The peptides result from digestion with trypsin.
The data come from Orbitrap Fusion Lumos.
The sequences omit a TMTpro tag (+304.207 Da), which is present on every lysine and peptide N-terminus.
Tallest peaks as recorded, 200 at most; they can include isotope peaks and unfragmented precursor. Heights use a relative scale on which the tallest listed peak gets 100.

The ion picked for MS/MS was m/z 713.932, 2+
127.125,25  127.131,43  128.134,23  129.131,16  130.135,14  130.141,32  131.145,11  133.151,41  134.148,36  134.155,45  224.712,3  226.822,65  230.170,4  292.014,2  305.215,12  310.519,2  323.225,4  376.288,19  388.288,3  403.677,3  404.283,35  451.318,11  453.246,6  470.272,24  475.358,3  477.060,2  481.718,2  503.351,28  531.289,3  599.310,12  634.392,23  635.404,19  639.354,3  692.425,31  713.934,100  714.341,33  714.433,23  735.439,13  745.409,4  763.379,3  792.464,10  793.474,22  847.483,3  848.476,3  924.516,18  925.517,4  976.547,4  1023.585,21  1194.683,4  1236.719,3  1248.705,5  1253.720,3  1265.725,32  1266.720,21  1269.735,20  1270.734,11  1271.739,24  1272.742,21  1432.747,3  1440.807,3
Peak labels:
451.318: y1 +K
635.404: y3 +PS
692.425: y4 +G
793.474: y5 +T
924.516: y6 +M
1023.585: y7 +V
404.283: b1 +V
503.351: b2 +V
634.392: b3 +M
735.439: b4 +T
792.464: b5 +G
976.547: b7 +PS
376.288: a1
475.358: a2
713.934: p 2+
305.215: cleaved tag
127.125: reporter ion
127.131: reporter ion
128.134: reporter ion
129.131: reporter ion
130.135: reporter ion
130.141: reporter ion
131.145: reporter ion
133.151: reporter ion
134.148: reporter ion
134.155: reporter ion
714.433: p 2+ 13C
925.517: y6 13C
Top candidate: VVMTGPSK - 99%
Calculated mass: 1425.8511 Da
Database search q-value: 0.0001
Stretches of unproven order: P6-S7